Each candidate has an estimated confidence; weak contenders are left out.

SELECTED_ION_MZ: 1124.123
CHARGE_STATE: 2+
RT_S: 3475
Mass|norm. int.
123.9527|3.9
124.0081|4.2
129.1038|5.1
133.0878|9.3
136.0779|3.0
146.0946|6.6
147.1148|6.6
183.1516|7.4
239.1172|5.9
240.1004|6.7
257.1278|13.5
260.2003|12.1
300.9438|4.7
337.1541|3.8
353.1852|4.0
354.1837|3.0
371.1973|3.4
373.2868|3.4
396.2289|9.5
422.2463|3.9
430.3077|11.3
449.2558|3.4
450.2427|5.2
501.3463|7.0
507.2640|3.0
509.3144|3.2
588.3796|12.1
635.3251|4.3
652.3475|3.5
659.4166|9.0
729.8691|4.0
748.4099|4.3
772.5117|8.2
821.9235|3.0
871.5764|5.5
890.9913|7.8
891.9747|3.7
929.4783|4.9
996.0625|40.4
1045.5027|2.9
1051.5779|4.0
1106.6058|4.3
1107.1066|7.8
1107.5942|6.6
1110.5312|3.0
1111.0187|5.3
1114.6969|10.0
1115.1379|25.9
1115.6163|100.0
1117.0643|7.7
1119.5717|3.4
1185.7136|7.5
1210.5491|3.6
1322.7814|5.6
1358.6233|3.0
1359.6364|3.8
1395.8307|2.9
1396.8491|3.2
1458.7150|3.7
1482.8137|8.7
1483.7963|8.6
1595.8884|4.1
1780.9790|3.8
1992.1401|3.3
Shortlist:
1. QQPIGQIC(+57.02)HAGWVLASAGILK, near certain, 99%
Mods: carbamidomethylation on C8; Molecular formula: C101H163N29O27S; Theoretical neutral mass: 2246.1994 Da; Bonds covered: 15 of 20; Source protein: Type 1 glutamine amidotransferase (MX635_05215, A0AAW8R8W0); Protein's organism: Carnobacterium divergens; Observed mass: 2246.231 Da; Residues whose order the peaks leave open: G5-Q6, A10-W12, V13-L14
What each peak is: 129.1038 -> y(1)-H2O | 147.1148 -> y(1) | 239.1172 -> b(2)-H2O | 240.1004 -> b(2)-NH3 | 257.1278 -> b(2) | 260.2003 -> y(2) | 337.1541 -> b(3)-NH3 | 354.1837 -> b(3) | 373.2868 -> y(3) | 396.2289 -> QPIG internal | 430.3077 -> y(4) | 449.2558 -> b(4)-H2O | 450.2427 -> b(4)-NH3 | 501.3463 -> y(5) | 507.2640 -> b(5)-NH3 | 509.3144 -> PIGQI internal | 588.3796 -> y(6) | 635.3251 -> b(6)-NH3 | 652.3475 -> b(6) | 659.4166 -> y(7) | 748.4099 -> b(7)-NH3 | 821.9235 -> b(15)-NH3^2+ | 871.5764 -> y(9) | 890.9913 -> y(17)^2+ | 929.4783 -> b(18)-NH3^2+ | 996.0625 -> y(19)^2+ | 1045.5027 -> b(9)-NH3 | 1051.5779 -> y(20)-NH3^2+ | 1115.6163 -> p-NH3^2+ | 1185.7136 -> y(12) | 1322.7814 -> y(13) | 1359.6364 -> b(12)-NH3 | 1458.7150 -> b(13)-NH3 | 1482.8137 -> y(14) | 1595.8884 -> y(15) | 1780.9790 -> y(17)

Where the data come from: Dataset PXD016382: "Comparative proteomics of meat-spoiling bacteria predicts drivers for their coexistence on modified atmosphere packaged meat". Sample conditions: material: bacterial cells; medium: meat simulation medium; time: exponential growth phase. The digestion used trypsin. Fragmentation: HCD; instrument: Q Exactive HF-X.